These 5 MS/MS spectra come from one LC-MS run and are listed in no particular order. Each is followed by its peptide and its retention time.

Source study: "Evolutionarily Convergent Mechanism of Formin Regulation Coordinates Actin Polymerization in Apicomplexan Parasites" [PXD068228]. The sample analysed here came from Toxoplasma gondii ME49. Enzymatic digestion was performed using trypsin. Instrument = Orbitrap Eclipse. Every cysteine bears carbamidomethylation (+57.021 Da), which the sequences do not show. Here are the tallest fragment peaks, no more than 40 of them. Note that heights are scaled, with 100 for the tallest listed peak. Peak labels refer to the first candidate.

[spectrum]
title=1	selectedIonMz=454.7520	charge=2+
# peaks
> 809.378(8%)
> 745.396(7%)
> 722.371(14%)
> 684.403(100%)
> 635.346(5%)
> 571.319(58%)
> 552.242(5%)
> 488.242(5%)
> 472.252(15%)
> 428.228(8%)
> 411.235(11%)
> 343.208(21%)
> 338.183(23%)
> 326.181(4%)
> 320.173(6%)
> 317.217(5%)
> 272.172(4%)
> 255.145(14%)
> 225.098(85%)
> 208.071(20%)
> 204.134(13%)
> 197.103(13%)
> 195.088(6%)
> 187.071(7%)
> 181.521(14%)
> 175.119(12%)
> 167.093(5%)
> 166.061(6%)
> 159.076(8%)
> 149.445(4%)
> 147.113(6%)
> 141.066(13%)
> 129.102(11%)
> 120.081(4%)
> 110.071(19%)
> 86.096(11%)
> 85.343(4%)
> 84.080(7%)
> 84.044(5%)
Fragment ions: y1 +R at 175.12; y2 +P at 272.17; y3 +A at 343.21; y4 +E at 472.25; y5 +V at 571.32; y6 +L at 684.40; y7++ +H at 411.24; b2 +SH at 225.10; b3 +L at 338.18; y2-NH3 at 255.15; y3-NH3 at 326.18; b3-H2O at 320.17; a2 at 197.10; immonium E-H2O at 84.04; immonium L/I at 86.10; immonium H at 110.07
Candidate: SHLVEAPR (0.99)
RT: 14.7 min

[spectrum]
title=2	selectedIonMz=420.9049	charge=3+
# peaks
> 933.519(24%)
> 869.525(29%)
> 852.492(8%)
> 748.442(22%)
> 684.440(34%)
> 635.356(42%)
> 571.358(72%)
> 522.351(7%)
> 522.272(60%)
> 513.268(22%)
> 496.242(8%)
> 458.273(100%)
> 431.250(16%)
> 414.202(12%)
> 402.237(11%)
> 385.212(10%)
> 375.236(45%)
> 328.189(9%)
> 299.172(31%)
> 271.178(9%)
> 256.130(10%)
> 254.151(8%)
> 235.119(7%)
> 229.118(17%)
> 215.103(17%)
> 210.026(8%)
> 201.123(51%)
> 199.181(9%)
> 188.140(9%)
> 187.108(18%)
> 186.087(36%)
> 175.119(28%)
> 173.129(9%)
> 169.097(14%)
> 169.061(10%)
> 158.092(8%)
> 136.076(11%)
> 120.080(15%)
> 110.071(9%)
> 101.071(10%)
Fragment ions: y1 +R at 175.12; y3 +SI at 375.24; y4 +M[Oxidation] at 522.27; y5 +L at 635.36; y6 +I at 748.44; y8 +GQ at 933.52; b2 +VD at 215.10; b3 +I at 328.19; b4 +G at 385.21; b5 +Q at 513.27; y1-NH3 at 158.09; y2-NH3 at 271.18; y4-CH4SO at 458.27; y5-CH4SO at 571.36; y6-CH4SO at 684.44; y8-CH4SO at 869.53; b5-NH3 at 496.24; a2 at 187.11; internal IGQ at 299.17; internal DIGQ at 414.20; immonium Q at 101.07
Candidate: VDIGQILM[Oxidation]SIR (0.99)
RT: 99.8 min

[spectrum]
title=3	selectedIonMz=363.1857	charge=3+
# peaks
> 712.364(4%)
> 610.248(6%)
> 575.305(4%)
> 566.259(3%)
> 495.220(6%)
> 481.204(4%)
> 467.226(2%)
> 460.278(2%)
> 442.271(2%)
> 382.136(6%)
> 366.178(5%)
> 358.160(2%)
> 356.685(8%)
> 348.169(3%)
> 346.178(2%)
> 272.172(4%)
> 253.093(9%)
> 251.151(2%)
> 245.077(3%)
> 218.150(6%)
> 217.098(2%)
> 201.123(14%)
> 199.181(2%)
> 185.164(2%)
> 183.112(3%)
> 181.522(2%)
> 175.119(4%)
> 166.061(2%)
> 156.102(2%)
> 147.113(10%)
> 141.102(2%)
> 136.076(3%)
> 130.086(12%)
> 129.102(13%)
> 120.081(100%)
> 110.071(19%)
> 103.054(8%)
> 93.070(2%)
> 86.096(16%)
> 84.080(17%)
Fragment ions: y1 +K at 147.11; y2 +A at 218.15; y4 +EL at 460.28; y5 +D at 575.31; y6 +H at 712.36; y6++ at 356.69; y1-H2O at 129.10; y1-NH3 at 130.09; y2-NH3 at 201.12; y4-H2O at 442.27; y6-NH3++ at 348.17; internal DE at 245.08; internal IH at 251.15; internal HD at 253.09; internal DEL at 358.16; internal DIH at 366.18; internal HDE at 382.14; internal DIHD at 481.20; internal IHDE at 495.22; immonium K-NH3 at 84.08; immonium L/I at 86.10; immonium H at 110.07; immonium F at 120.08
Candidate: FDIHDELAK (0.99)
RT: 45.0 min

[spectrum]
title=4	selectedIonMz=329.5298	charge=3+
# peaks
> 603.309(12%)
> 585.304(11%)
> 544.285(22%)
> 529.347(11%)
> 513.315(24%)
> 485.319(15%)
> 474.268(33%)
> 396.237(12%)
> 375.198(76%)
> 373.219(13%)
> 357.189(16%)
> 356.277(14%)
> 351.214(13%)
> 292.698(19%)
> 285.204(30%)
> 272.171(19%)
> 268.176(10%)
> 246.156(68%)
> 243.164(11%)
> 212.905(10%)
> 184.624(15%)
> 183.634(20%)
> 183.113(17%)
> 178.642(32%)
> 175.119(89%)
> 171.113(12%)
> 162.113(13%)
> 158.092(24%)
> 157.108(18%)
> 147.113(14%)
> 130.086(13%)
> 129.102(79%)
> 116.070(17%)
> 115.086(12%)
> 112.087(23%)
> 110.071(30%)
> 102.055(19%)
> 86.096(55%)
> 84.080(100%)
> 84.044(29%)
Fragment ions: y1 +R at 175.12; y2 +A at 246.16; y3 +E at 375.20; y4 +V at 474.27; y5 +E at 603.31; b2 +RK at 285.20; b4 +VE at 513.32; y1-H2O at 157.11; y1-NH3 at 158.09; y3-H2O at 357.19; y5-H2O at 585.30; b2-NH3 at 268.18; b3-H2O++ at 183.63; a3 at 356.28; a4 at 485.32; immonium E-H2O at 84.04; immonium K-NH3 at 84.08; immonium E at 102.06; immonium R-NH3 at 112.09
Candidate: RKVEVEAR (0.99)
RT: 11.4 min

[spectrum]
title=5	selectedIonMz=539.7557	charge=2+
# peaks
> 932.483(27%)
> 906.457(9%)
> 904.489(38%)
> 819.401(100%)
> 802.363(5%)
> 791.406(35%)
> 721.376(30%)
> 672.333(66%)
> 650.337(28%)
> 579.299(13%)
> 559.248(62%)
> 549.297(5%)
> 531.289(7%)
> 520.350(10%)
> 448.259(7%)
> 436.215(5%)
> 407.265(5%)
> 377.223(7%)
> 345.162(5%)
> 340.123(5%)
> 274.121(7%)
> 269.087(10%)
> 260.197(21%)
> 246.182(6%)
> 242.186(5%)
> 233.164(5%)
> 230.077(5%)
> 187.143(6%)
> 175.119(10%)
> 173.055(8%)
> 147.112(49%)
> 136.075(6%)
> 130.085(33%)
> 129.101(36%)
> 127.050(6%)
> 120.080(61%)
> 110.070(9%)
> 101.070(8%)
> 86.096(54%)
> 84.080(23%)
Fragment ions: y1 +K at 147.11; y2 +V at 246.18; y3 +M at 377.22; y4 +A at 448.26; y5 +M at 579.30; y6 +A at 650.34; y7 +A at 721.38; y10 +GGA at 906.46; b2 +GD at 173.06; b3 +G at 230.08; y1-H2O at 129.10; y1-NH3 at 130.09; b4-H2O at 269.09; b5-H2O at 340.12; internal AAM at 274.12; internal AAAM at 345.16; immonium K-NH3 at 84.08
Candidate: GDGGAAAMAMVK (0.99)
RT: 36.4 min